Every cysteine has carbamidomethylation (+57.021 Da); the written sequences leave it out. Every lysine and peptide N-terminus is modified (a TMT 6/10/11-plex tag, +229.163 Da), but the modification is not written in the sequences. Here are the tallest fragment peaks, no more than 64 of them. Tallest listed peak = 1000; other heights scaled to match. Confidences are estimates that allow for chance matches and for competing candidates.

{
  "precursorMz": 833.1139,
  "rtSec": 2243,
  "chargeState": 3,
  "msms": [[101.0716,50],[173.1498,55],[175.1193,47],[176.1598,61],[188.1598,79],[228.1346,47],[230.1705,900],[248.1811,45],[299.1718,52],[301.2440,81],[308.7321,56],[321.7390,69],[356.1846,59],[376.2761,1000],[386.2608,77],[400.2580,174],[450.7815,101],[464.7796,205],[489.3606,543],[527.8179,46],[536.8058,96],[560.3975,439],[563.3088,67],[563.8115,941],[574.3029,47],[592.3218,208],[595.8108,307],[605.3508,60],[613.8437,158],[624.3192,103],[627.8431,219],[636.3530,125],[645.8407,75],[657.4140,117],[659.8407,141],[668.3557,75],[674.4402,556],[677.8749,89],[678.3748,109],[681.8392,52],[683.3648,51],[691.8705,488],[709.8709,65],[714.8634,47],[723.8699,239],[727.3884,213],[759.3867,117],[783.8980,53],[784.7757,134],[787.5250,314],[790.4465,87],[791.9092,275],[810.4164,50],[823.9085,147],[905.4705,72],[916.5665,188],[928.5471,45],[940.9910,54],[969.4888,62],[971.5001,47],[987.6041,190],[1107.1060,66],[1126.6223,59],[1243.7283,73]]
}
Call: M[+15.9949]KEEM[+15.9949]DGAQAELNALK 99%
Intensity explained: 41%; Bonds covered: 8 of 15; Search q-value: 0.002; Protein match: Tumor susceptibility gene 101 protein (Tsg101, Q61187); Residues: 243-258; Order not fixed by the main ion series: M1-D6, G7-Q9
Peak identities:
- 376.2761: y1
- 489.3606: y2
- 560.3975: y3
- 674.4402: y4
- 787.5250: y5
- 916.5665: y6
- 987.6041: y7
- 1243.7283: y10
- 657.4140: y4-NH3
- 928.5471: b4-CH4SO
- 299.1718: LNA internal
- 101.0716: imm Q
- 230.1705: intact tag

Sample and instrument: The biological material was derived from Mus musculus. Experimental condition: strain: C57BL/6 background; material: tibialis anterior muscle; health: mixed: healthy and Duchenne muscular dystrophy models; multiplexed genotypes: wild type, mdx, mdx52 (3 mice each); fraction: IEF fraction 45. The sample was digested using trypsin. Recorded with HCD fragmentation (instrument: Q Exactive).